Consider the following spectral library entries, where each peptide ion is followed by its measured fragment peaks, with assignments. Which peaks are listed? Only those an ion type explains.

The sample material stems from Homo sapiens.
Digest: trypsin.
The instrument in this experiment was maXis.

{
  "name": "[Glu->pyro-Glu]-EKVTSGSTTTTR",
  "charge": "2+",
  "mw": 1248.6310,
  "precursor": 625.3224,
  "ions": [[321.194, 28, "b3-H2O"], [339.206, 43, "b3"], [412.258, 10, "a4"], [440.247, 17, "b4"], [478.260, 17, "y4"], [497.252, 12, "y10-NH3++"], [509.266, 24, "b5-H2O"], [527.281, 28, "b5"], [569.816, 10, "y11++"], [579.310, 14, "y5"], [666.337, 26, "y6"], [723.364, 54, "y7"], [792.389, 19, "y8-H2O"], [810.395, 102, "y8"], [893.441, 24, "y9-H2O"], [911.442, 130, "y9"], [1010.517, 55, "y10"], [1249.640, 999, "precursor"]]
}
Chance of being right: 0.85

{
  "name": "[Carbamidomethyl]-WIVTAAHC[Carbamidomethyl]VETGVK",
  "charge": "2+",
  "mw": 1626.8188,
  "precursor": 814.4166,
  "ions": [[329.197, 527, "a2"], [357.193, 214, "b2"], [456.258, 360, "b3"], [610.335, 283, "b5-H2O"], [627.322, 117, "y12-H2O++"], [636.324, 328, "y12++"], [682.826, 136, "b12-H2O++"], [692.863, 109, "y13++"], [805.409, 106, "precursor-H2O++"], [929.468, 208, "y8"], [1000.486, 237, "y9"], [1071.522, 315, "y10"], [1095.539, 69, "b9"], [1172.588, 999, "y11"], [1271.641, 975, "y12"], [1325.657, 104, "b11"], [1364.652, 150, "b12-H2O"], [1382.669, 56, "b12"], [1384.737, 97, "y13"]]
}
Chance of being right: 0.85